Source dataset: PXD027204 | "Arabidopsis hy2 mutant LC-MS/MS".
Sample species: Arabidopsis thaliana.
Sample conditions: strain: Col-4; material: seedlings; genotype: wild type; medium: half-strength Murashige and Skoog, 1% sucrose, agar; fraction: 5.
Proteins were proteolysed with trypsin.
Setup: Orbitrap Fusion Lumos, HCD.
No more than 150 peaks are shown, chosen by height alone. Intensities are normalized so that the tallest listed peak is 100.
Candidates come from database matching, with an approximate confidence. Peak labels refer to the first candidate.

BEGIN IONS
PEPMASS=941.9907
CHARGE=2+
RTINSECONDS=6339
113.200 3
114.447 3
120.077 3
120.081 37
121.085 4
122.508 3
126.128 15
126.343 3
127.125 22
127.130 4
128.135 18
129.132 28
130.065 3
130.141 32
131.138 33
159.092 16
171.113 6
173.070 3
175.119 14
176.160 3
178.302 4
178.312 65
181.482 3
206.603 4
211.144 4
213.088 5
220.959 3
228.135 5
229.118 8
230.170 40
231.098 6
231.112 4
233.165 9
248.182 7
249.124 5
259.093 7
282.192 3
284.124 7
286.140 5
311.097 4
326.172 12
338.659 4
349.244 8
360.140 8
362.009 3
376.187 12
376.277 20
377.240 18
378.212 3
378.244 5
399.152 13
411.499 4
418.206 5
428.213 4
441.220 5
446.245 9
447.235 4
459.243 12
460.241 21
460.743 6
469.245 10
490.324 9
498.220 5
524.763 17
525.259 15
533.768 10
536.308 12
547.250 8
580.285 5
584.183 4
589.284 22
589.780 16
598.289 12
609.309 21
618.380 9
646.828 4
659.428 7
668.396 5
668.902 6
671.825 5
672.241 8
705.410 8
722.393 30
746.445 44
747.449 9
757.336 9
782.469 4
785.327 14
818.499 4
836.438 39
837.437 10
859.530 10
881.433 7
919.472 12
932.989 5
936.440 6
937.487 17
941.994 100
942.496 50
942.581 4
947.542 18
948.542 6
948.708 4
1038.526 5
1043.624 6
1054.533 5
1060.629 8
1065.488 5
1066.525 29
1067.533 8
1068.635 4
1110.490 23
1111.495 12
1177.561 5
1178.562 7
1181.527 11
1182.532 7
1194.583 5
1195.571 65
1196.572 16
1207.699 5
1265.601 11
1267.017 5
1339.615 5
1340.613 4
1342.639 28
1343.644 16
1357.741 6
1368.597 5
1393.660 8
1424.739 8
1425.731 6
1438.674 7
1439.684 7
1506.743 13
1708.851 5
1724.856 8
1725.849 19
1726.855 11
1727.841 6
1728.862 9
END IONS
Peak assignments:
y_1 175.119
y_3 418.206
y_4 547.250
y_7 936.440
y_8 1065.488
y_9 1178.562
y_10 1265.601
y_11 1393.660
y_12 1506.743
b_1 377.240
b_2 490.324
b_3 618.380
b_4 705.410
b_5 818.499
b_6 947.542
b_7 1060.629
b_8 1207.699
b_12 1708.851
a_1 349.244
parent-H2O++ 932.989
parent++ 941.994
imm(F) 120.081
cleaved tag 230.170
reporter ion 126.128
reporter ion 127.125
reporter ion 127.130
reporter ion 128.135
reporter ion 129.132
reporter ion 130.141
reporter ion 131.138
imm(F) isotope 121.085
b_1 isotope 378.244
parent++ isotope 942.496
b_6 isotope 948.542
Putative peptide: [TMT6plex]-FLQSLELFEENER
ID confidence: 99%
Chemical formula: C82[13C]4H132N19[15N]O27
Monoisotopic mass: 1881.9675 Da
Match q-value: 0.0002
Residues the ladder does not order: N11-E12